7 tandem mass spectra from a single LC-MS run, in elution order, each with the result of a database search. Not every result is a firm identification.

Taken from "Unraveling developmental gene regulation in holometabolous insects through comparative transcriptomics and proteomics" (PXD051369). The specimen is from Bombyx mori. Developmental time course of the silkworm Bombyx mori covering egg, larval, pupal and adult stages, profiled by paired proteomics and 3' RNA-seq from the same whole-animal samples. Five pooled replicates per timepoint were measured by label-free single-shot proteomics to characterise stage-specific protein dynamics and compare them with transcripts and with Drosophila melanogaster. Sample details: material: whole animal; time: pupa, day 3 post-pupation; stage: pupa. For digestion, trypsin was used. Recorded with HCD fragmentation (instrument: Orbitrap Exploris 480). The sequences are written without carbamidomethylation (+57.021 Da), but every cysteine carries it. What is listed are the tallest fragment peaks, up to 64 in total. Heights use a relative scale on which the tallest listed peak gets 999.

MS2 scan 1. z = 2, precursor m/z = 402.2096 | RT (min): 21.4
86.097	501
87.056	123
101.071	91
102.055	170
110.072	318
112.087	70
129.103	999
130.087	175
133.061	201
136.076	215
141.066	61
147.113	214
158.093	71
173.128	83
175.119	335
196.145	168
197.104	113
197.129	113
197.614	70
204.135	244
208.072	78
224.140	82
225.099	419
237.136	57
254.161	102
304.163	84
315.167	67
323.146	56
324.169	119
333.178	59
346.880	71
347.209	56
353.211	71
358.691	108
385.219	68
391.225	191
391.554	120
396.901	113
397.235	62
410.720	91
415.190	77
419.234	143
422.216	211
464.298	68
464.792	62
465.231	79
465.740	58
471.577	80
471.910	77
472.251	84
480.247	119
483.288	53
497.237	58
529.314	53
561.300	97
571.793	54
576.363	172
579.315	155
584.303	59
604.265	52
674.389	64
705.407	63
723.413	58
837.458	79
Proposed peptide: SHVFEGK
Confidence: highly likely
Mods: none
Cleavages seen: 6 of 6
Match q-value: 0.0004
Fragment matches:
86.097	501	unknown
87.056	123	unknown
101.071	91	unknown
102.055	170	imm(E)
110.072	318	imm(H)
112.087	70	unknown
129.103	999	y1-H2O
130.087	175	y1-NH3
133.061	201	unknown
136.076	215	unknown
141.066	61	unknown
147.113	214	y1
158.093	71	unknown
173.128	83	unknown
175.119	335	unknown
196.145	168	unknown
197.104	113	a2
197.129	113	unknown
197.614	70	unknown
204.135	244	y2
208.072	78	unknown
224.140	82	unknown
225.099	419	b2
237.136	57	unknown
254.161	102	unknown
304.163	84	unknown
315.167	67	y3-H2O
323.146	56	unknown
324.169	119	b3
333.178	59	y3
346.880	71	unknown
347.209	56	unknown
353.211	71	unknown
358.691	108	y6 2+
385.219	68	unknown
391.225	191	unknown
391.554	120	unknown
396.901	113	unknown
397.235	62	unknown
410.720	91	unknown
415.190	77	unknown
419.234	143	unknown
422.216	211	unknown
464.298	68	unknown
464.792	62	unknown
465.231	79	unknown
465.740	58	unknown
471.577	80	unknown
471.910	77	unknown
472.251	84	unknown
480.247	119	y4
483.288	53	unknown
497.237	58	unknown
529.314	53	unknown
561.300	97	y5-H2O
571.793	54	unknown
576.363	172	unknown
579.315	155	y5
584.303	59	unknown
604.265	52	unknown
674.389	64	unknown
705.407	63	unknown
723.413	58	unknown
837.458	79	unknown

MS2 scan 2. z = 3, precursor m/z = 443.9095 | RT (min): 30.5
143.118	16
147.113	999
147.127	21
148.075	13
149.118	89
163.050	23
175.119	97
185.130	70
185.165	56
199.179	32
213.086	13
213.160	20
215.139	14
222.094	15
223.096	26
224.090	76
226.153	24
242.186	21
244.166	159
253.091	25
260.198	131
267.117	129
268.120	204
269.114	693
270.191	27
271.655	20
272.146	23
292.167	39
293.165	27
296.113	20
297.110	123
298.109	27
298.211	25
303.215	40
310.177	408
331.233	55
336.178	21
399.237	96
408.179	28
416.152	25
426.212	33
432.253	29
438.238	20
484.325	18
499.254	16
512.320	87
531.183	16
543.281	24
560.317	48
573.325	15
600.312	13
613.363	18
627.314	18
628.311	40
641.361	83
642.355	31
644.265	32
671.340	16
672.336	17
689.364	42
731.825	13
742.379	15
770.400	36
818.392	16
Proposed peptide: RIELEEQEKR
Confidence: about even
Could also be: RLELEEQEKR (about even)
I/L variants: identical fragment masses.
Fragment matches, taking the likeliest candidate:
143.118	16	unknown
147.113	999	unknown
147.127	21	unknown
148.075	13	unknown
149.118	89	unknown
163.050	23	unknown
175.119	97	y1
185.130	70	unknown
185.165	56	unknown
199.179	32	unknown
213.086	13	unknown
213.160	20	unknown
215.139	14	unknown
222.094	15	unknown
223.096	26	unknown
224.090	76	unknown
226.153	24	unknown
242.186	21	unknown
244.166	159	unknown
253.091	25	unknown
260.198	131	unknown
267.117	129	unknown
268.120	204	unknown
269.114	693	unknown
270.191	27	b2
271.655	20	y4-H2O 2+
272.146	23	y4-NH3 2+
292.167	39	unknown
293.165	27	unknown
296.113	20	unknown
297.110	123	unknown
298.109	27	unknown
298.211	25	unknown
303.215	40	y2
310.177	408	unknown
331.233	55	unknown
336.178	21	y5-H2O 2+
399.237	96	b3
408.179	28	unknown
416.152	25	unknown
426.212	33	unknown
432.253	29	y3
438.238	20	p-NH3 3+
484.325	18	a4
499.254	16	unknown
512.320	87	b4
531.183	16	unknown
543.281	24	y4-NH3
560.317	48	y4
573.325	15	unknown
600.312	13	unknown
613.363	18	a5
627.314	18	unknown
628.311	40	unknown
641.361	83	b5
642.355	31	unknown
644.265	32	unknown
671.340	16	y5-H2O
672.336	17	y5-NH3
689.364	42	y5
731.825	13	unknown
742.379	15	unknown
770.400	36	b6
818.392	16	y6

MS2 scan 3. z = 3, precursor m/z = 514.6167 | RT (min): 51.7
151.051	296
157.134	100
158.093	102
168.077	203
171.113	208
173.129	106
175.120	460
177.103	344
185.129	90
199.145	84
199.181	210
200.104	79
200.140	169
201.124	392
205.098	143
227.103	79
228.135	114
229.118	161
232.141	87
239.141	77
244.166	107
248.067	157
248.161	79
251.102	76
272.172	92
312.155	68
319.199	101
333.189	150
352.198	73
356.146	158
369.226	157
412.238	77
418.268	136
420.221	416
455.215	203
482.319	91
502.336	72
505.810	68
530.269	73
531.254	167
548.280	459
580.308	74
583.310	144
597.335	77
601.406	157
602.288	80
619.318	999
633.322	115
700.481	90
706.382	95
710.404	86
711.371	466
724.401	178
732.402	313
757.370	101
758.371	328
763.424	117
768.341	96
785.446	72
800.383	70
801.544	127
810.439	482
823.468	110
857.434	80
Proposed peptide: NLKPEEVIAQSGTR
Confidence: almost certain
Mods: none
Cleavages seen: 8 of 13
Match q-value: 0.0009
Fragment matches:
151.051	296	unknown
157.134	100	internal IA-CO
158.093	102	y1-NH3
168.077	203	unknown
171.113	208	unknown
173.129	106	unknown
175.120	460	y1
177.103	344	unknown
185.129	90	internal IA
199.145	84	unknown
199.181	210	unknown
200.104	79	internal AQ
200.140	169	a2
201.124	392	internal EV-CO
205.098	143	unknown
227.103	79	internal PE
228.135	114	b2
229.118	161	internal EV
232.141	87	unknown
239.141	77	unknown
244.166	107	unknown
248.067	157	unknown
248.161	79	unknown
251.102	76	unknown
272.172	92	unknown
312.155	68	unknown
319.199	101	unknown
333.189	150	y3
352.198	73	unknown
356.146	158	internal PEE
369.226	157	unknown
412.238	77	unknown
418.268	136	unknown
420.221	416	y4
455.215	203	internal PEEV
482.319	91	unknown
502.336	72	unknown
505.810	68	unknown
530.269	73	y5-H2O
531.254	167	y5-NH3
548.280	459	y5
580.308	74	unknown
583.310	144	unknown
597.335	77	unknown
601.406	157	unknown
602.288	80	y6-NH3
619.318	999	y6
633.322	115	unknown
700.481	90	unknown
706.382	95	unknown
710.404	86	unknown
711.371	466	b6
724.401	178	unknown
732.402	313	y7
757.370	101	unknown
758.371	328	unknown
763.424	117	unknown
768.341	96	unknown
785.446	72	unknown
800.383	70	unknown
801.544	127	unknown
810.439	482	b7
823.468	110	unknown
857.434	80	unknown

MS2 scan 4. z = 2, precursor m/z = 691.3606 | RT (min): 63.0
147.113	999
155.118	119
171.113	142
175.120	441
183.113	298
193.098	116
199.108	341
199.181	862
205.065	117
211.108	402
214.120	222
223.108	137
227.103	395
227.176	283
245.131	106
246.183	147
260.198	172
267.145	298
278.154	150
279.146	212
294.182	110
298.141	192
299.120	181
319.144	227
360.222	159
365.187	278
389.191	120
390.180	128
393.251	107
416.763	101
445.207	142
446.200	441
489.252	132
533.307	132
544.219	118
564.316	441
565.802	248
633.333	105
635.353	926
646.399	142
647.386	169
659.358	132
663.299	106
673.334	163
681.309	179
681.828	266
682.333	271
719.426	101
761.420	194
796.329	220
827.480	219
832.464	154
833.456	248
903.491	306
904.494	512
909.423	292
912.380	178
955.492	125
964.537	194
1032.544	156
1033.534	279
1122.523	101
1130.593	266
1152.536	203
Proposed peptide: M[Oxidation]GNVHGWGGPLLK
Confidence: highly likely
Mods: oxidation on M1
Cleavages seen: 6 of 12
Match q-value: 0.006
Fragment matches:
147.113	999	y1
155.118	119	unknown
171.113	142	unknown
175.120	441	unknown
183.113	298	unknown
193.098	116	unknown
199.108	341	unknown
199.181	862	unknown
205.065	117	b2
211.108	402	unknown
214.120	222	unknown
223.108	137	unknown
227.103	395	unknown
227.176	283	unknown
245.131	106	unknown
246.183	147	unknown
260.198	172	y2
267.145	298	unknown
278.154	150	unknown
279.146	212	unknown
294.182	110	unknown
298.141	192	unknown
299.120	181	unknown
319.144	227	unknown
360.222	159	unknown
365.187	278	unknown
389.191	120	unknown
390.180	128	unknown
393.251	107	unknown
416.763	101	unknown
445.207	142	unknown
446.200	441	unknown
489.252	132	unknown
533.307	132	unknown
544.219	118	unknown
564.316	441	unknown
565.802	248	unknown
633.333	105	unknown
635.353	926	unknown
646.399	142	unknown
647.386	169	unknown
659.358	132	p-CH4SO 2+
663.299	106	unknown
673.334	163	unknown
681.309	179	unknown
681.828	266	unknown
682.333	271	unknown
719.426	101	unknown
761.420	194	unknown
796.329	220	unknown
827.480	219	y8
832.464	154	unknown
833.456	248	unknown
903.491	306	unknown
904.494	512	unknown
909.423	292	unknown
912.380	178	b9
955.492	125	unknown
964.537	194	y9
1032.544	156	unknown
1033.534	279	unknown
1122.523	101	b11
1130.593	266	unknown
1152.536	203	unknown

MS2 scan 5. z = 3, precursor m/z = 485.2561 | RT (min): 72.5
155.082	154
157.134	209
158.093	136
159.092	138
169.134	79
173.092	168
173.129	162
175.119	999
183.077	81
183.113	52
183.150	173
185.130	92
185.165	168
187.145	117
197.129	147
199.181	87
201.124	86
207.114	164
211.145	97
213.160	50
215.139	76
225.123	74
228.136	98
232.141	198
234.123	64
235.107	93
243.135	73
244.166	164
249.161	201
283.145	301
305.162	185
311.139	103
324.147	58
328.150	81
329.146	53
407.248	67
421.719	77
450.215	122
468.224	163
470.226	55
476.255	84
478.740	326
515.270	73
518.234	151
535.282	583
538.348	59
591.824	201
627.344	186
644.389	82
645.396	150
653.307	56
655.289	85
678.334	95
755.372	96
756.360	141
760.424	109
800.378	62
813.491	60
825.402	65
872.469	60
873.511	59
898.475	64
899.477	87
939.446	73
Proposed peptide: EAALLNFYSNRR
Confidence: almost certain
Mods: none
Cleavages seen: 6 of 11
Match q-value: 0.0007
Fragment matches:
155.082	154	unknown
157.134	209	unknown
158.093	136	y1-NH3
159.092	138	unknown
169.134	79	unknown
173.092	168	a2
173.129	162	unknown
175.119	999	y1
183.077	81	b2-H2O
183.113	52	unknown
183.150	173	unknown
185.130	92	unknown
185.165	168	unknown
187.145	117	unknown
197.129	147	unknown
199.181	87	unknown
201.124	86	unknown
207.114	164	unknown
211.145	97	unknown
213.160	50	unknown
215.139	76	unknown
225.123	74	unknown
228.136	98	unknown
232.141	198	unknown
234.123	64	unknown
235.107	93	unknown
243.135	73	unknown
244.166	164	unknown
249.161	201	unknown
283.145	301	unknown
305.162	185	unknown
311.139	103	unknown
324.147	58	unknown
328.150	81	unknown
329.146	53	unknown
407.248	67	unknown
421.719	77	y6 2+
450.215	122	unknown
468.224	163	unknown
470.226	55	y7-NH3 2+
476.255	84	unknown
478.740	326	y7 2+
515.270	73	y4-NH3
518.234	151	unknown
535.282	583	y8 2+
538.348	59	unknown
591.824	201	y9 2+
627.344	186	y10 2+
644.389	82	unknown
645.396	150	unknown
653.307	56	unknown
655.289	85	unknown
678.334	95	y5-NH3
755.372	96	unknown
756.360	141	unknown
760.424	109	unknown
800.378	62	unknown
813.491	60	unknown
825.402	65	y6-NH3
872.469	60	unknown
873.511	59	unknown
898.475	64	unknown
899.477	87	unknown
939.446	73	y7-NH3

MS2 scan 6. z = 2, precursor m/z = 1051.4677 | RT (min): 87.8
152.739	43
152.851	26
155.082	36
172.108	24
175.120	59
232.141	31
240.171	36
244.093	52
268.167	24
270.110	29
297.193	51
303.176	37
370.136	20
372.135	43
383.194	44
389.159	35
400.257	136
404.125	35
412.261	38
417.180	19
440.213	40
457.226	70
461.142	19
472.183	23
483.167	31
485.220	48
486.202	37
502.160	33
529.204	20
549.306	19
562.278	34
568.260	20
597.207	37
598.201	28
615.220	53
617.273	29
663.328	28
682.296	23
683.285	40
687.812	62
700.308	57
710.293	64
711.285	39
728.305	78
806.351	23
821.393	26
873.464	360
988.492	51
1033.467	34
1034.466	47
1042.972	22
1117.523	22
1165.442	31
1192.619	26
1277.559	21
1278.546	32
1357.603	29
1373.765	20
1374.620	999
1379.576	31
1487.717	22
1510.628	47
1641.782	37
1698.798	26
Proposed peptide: DQCGPGIPCEDPLTCVAGR
Confidence: highly likely
Mods: only the fixed ones
Cleavages seen: 14 of 18
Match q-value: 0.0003
Fragment matches:
152.739	43	unknown
152.851	26	unknown
155.082	36	internal GP
172.108	24	unknown
175.120	59	y1
232.141	31	y2
240.171	36	unknown
244.093	52	b2
268.167	24	internal PGI
270.110	29	unknown
297.193	51	unknown
303.176	37	y3
370.136	20	unknown
372.135	43	internal CGPG
383.194	44	unknown
389.159	35	unknown
400.257	136	unknown
404.125	35	b3
412.261	38	unknown
417.180	19	unknown
440.213	40	unknown
457.226	70	unknown
461.142	19	b4
472.183	23	unknown
483.167	31	unknown
485.220	48	unknown
486.202	37	unknown
502.160	33	internal PCED
529.204	20	unknown
549.306	19	unknown
562.278	34	y5
568.260	20	unknown
597.207	37	b6-H2O
598.201	28	b6-NH3
615.220	53	b6
617.273	29	unknown
663.328	28	y6
682.296	23	unknown
683.285	40	unknown
687.812	62	y12 2+
700.308	57	a7
710.293	64	b7-H2O
711.285	39	b7-NH3
728.305	78	b7
806.351	23	unknown
821.393	26	y15 2+
873.464	360	y8
988.492	51	y9
1033.467	34	unknown
1034.466	47	unknown
1042.972	22	unknown
1117.523	22	y10
1165.442	31	unknown
1192.619	26	unknown
1277.559	21	y11
1278.546	32	unknown
1357.603	29	y12-NH3
1373.765	20	unknown
1374.620	999	y12
1379.576	31	unknown
1487.717	22	y13
1510.628	47	unknown
1641.782	37	y15
1698.798	26	y16

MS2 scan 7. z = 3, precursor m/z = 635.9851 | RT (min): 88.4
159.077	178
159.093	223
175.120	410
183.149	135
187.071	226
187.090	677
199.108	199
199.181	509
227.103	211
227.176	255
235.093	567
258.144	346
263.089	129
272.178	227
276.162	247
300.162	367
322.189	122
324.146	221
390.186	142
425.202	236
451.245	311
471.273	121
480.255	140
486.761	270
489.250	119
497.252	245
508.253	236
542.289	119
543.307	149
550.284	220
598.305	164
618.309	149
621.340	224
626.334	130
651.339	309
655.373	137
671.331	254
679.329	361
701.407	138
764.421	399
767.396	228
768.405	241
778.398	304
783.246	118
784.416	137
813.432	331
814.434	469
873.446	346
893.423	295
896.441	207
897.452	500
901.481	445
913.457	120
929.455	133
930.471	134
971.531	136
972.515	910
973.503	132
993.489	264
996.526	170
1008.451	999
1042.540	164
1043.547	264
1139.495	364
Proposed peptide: WHTFVLEPEADTAYVK
Confidence: highly likely
Mods: none
Cleavages seen: 6 of 15
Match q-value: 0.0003
Fragment matches:
159.077	178	unknown
159.093	223	imm(W)
175.120	410	unknown
183.149	135	unknown
187.071	226	unknown
187.090	677	unknown
199.108	199	unknown
199.181	509	unknown
227.103	211	unknown
227.176	255	unknown
235.093	567	unknown
258.144	346	unknown
263.089	129	unknown
272.178	227	unknown
276.162	247	unknown
300.162	367	unknown
322.189	122	unknown
324.146	221	b2
390.186	142	unknown
425.202	236	unknown
451.245	311	unknown
471.273	121	unknown
480.255	140	unknown
486.761	270	unknown
489.250	119	unknown
497.252	245	y9 2+
508.253	236	unknown
542.289	119	unknown
543.307	149	unknown
550.284	220	unknown
598.305	164	unknown
618.309	149	y11 2+
621.340	224	unknown
626.334	130	unknown
651.339	309	unknown
655.373	137	unknown
671.331	254	b5
679.329	361	y6-NH3
701.407	138	unknown
764.421	399	unknown
767.396	228	y7
768.405	241	unknown
778.398	304	unknown
783.246	118	unknown
784.416	137	b6
813.432	331	unknown
814.434	469	unknown
873.446	346	unknown
893.423	295	unknown
896.441	207	y8
897.452	500	unknown
901.481	445	unknown
913.457	120	b7
929.455	133	unknown
930.471	134	unknown
971.531	136	unknown
972.515	910	unknown
973.503	132	unknown
993.489	264	y9
996.526	170	unknown
1008.451	999	unknown
1042.540	164	unknown
1043.547	264	unknown
1139.495	364	unknown